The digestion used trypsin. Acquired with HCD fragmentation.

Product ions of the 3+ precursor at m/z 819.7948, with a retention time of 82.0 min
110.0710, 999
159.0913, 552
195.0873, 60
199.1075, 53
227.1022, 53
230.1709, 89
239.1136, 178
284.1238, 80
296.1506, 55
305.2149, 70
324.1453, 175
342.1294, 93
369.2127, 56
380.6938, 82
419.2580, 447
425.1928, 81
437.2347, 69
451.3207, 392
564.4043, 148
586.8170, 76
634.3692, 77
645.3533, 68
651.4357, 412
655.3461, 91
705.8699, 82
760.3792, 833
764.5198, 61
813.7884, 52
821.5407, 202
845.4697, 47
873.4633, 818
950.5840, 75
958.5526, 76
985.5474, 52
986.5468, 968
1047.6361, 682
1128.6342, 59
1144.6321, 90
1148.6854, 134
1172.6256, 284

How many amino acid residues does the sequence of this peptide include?
A total of 16 residues.

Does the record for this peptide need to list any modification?
Yes, the following: a TMTpro tag on the N-terminus and a TMTpro tag on K16.

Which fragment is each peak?
110.0710 = immonium H | 159.0913 = immonium W | 199.1075 = int. TP | 227.1022 = int. PE | 239.1136 = int. HT | 284.1238 = int. PEG | 296.1506 = int. WH-CO | 305.2149 = intact tag | 324.1453 = int. WH | 342.1294 = int. PED | 419.2580 = b1 | 425.1928 = int. WHT | 451.3207 = y1 | 564.4043 = y2 | 634.3692 = y9-H2O++ | 645.3533 = b3 | 651.4357 = y3 | 655.3461 = b8++ | 705.8699 = b9++ | 760.3792 = b4 | 764.5198 = y4 | 813.7884 = prec-H2O+++ | 821.5407 = y5 | 845.4697 = a5 | 873.4633 = b5 | 950.5840 = y6 | 958.5526 = a6 | 986.5468 = b6 | 1047.6361 = y7 | 1144.6321 = a7 | 1148.6854 = y8 | 1172.6256 = b7

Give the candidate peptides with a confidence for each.
(tmtpro)-NPEDLIWHTPEGISIK(tmtpro) (confident, 99%)

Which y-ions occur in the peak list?
y1, y2, y3, y4, y5, y6, y7 and y8.

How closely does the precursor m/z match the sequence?
Calculated m/z: 819.7926; error: +2.6 ppm.